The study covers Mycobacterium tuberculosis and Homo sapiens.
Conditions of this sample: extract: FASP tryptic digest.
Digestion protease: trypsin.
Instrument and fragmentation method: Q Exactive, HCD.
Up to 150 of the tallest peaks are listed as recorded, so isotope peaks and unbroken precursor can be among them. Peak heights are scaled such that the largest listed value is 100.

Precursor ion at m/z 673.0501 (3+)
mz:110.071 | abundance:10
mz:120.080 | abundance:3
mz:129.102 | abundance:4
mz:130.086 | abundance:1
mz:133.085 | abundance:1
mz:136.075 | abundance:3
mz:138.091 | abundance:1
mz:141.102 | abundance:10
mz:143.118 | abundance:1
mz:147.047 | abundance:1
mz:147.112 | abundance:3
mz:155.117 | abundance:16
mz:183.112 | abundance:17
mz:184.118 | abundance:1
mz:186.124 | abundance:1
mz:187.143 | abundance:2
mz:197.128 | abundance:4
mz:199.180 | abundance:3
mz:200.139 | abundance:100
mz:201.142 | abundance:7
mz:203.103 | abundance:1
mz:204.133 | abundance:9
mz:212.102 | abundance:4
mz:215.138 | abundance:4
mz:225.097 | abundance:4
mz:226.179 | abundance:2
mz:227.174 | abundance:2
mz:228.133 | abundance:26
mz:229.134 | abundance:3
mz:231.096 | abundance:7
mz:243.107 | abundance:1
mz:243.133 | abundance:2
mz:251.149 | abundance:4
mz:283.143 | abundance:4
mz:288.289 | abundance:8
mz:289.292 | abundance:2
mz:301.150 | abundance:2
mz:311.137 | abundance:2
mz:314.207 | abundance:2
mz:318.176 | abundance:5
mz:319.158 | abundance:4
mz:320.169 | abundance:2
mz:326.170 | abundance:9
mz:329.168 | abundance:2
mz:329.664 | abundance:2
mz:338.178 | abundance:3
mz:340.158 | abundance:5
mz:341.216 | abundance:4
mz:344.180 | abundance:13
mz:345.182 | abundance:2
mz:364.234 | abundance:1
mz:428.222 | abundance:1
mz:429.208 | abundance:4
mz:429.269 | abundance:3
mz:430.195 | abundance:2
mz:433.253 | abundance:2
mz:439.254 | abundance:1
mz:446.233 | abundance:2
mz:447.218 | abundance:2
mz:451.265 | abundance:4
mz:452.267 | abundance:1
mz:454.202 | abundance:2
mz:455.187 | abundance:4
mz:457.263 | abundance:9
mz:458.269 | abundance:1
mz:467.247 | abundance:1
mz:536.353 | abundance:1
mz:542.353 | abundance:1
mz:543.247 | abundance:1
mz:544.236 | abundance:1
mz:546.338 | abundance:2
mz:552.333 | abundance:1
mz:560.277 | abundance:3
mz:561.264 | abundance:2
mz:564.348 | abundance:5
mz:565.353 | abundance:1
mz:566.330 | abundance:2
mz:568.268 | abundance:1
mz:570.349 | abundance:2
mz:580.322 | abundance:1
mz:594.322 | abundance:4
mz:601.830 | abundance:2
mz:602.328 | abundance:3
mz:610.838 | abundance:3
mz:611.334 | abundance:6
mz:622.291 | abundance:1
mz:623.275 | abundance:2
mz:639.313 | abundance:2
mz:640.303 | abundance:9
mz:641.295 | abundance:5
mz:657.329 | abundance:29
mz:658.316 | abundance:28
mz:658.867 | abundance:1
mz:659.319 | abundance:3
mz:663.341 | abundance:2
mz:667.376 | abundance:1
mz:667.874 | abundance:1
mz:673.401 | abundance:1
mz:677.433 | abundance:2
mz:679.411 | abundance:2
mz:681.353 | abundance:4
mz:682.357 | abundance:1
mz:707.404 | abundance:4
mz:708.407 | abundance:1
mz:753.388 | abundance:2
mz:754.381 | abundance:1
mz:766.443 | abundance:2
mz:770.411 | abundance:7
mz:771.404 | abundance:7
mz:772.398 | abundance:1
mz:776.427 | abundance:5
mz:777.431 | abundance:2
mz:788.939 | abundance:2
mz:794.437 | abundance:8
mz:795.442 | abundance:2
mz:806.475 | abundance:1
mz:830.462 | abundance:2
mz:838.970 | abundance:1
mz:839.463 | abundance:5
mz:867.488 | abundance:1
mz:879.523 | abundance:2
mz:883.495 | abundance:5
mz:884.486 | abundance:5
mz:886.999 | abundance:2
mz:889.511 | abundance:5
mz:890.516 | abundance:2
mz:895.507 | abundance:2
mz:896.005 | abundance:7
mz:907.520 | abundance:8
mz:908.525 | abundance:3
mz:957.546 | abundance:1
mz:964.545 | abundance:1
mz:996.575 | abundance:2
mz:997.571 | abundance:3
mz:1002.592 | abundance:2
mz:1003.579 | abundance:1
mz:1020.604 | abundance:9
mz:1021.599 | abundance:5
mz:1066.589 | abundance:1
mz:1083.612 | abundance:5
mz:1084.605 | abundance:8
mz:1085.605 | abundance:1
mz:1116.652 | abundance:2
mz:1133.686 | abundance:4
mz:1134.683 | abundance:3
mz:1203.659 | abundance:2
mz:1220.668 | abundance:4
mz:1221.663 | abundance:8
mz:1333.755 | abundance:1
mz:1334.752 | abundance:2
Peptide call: NIITEIIHSILLPNQNGK (almost certain)
Molecular formula: C90H153N25O27
Mass error: -4.1 ppm
Share of listed intensity explained: 54%
Taxon: Homo sapiens
Stretches of unproven order: N1-I2, T4-I6
Peak annotations:
ion	m/z
a(2)	200.139
y(6)	657.329
b(2)	228.133
int. ITE	344.180
immonium H	110.071
y(2)	204.133
int. IITE	457.263
y(6)-NH3	640.303
int. ITE-H2O	326.170
int. TE	231.096
y(7)	770.411
a(2) M+1	201.142
y(10)	1083.612
int. PNQ	340.158
y(8)	883.495
y(3)	318.176
y(11)	1220.668
int. IIHS	451.265
int. IT-H2O	197.128
int. IT	215.138
y(1)-H2O	129.102
b(3)	341.216
int. PN	212.102
y(4)-NH3	429.208
int. IH	251.149
int. HS	225.097
y(11)^2	610.838
int. IHS	338.178
y(5)	560.277
int. II-CO	199.180
y(1)	147.112
b(2) M+1	229.134
y(11)-NH3^2	602.328
int. IHS-H2O	320.169
y(9)	996.575
y(4)	446.233
y(6)^2	329.168
y(7)-NH3	753.388
y(11)-H2O^2	601.830
int. II	227.174
int. PNQN	454.202
y(3)-NH3	301.150
y(16)-NH3^2	886.999
y(16)^2	895.507
int. EI	243.133
int. SIL	314.207
int. ITE M+1	345.182
int. IT-CO	187.143
y(15)^2	838.970
y(1)-NH3	130.086
y(5)-NH3	543.247
y(4)-H2O	428.222
y(2)-H2O	186.124
y(12)^2 M+1	667.874
y(10)-NH3	1066.589
int. IITE M+1	458.269
y(12)-NH3^2	658.867
int. IIHS M+1	452.267
int. IIH	364.234
y(12)	1333.755
int. NQ	243.107
int. TE-CO	203.103
y(12)^2	667.376